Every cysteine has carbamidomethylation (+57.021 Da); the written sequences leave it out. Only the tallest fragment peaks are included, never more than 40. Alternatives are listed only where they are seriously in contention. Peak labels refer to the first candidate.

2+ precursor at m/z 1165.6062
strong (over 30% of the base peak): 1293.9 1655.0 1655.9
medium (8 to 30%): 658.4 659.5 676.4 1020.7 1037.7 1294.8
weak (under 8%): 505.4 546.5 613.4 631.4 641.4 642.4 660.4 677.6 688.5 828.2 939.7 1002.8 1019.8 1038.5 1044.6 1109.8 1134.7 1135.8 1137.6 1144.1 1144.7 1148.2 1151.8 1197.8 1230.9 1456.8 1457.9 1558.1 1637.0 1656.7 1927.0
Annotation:
ion	m/z
y_15	1655.0
y_15+i	1655.9
y_12	1293.9
y_12+i	1294.8
b_9	1037.7
b_6-NH3	659.5
b_6	676.4
b_6-H2O	658.4
b_9-NH3	1020.7
y_13	1456.8
b_9-H2O	1019.8
y_8	939.7
y_15-H2O	1637.0
b_9+i	1038.5
y_15^2	828.2
b_10	1134.7
y_14	1558.1
y_10	1109.8
y_5	505.4
b_6+i	677.6
b_6-NH3+i	660.4
y_13+i	1457.9
b_17	1927.0
Candidate peptides:
1. LYTANIPTYPSGLWTFTIGSK 0.90
Precursor mass error: -0.7 ppm | Explained intensity: 87% | Bonds covered: 9 of 20 | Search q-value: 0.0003 | From protein: Polyamine aminopropyltransferase (speE, P70998) | Position in protein: 216-236 | Species: Bacillus subtilis | Neutral mass: 2329.198 Da

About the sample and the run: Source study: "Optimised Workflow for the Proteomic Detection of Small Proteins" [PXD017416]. The sample material stems from Bacillus subtilis subsp. subtilis str. 168. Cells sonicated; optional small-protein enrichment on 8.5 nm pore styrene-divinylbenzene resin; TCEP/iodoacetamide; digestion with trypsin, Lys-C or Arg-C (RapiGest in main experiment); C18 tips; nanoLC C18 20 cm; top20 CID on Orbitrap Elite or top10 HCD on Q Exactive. Sample details: strain: 168 trp+; material: cells; extract: Lys-C digest; method: LTQ Orbitrap Elite, CID. Cleaved with trypsin. Tandem mass spectra were obtained by CID. The fragment scans are low resolution (about ±0.5 m/z).